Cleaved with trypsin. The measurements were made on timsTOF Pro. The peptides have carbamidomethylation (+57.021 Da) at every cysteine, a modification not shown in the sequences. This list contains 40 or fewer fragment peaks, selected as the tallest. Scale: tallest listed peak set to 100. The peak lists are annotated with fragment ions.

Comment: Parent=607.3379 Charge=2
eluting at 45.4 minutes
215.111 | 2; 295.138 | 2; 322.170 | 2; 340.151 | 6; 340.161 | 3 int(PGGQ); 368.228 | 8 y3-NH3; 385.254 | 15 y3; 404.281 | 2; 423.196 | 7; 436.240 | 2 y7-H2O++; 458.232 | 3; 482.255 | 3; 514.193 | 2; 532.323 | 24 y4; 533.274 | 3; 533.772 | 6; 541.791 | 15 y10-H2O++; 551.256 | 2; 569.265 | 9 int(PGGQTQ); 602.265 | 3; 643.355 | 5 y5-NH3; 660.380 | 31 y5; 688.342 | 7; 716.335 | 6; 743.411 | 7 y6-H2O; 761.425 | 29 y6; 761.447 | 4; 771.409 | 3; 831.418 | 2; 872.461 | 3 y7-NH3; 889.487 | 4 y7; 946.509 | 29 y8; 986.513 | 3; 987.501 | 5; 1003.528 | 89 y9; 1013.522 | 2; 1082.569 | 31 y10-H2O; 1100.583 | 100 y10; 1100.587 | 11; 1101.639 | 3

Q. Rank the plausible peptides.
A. IPGGQTQFPLR [near certain]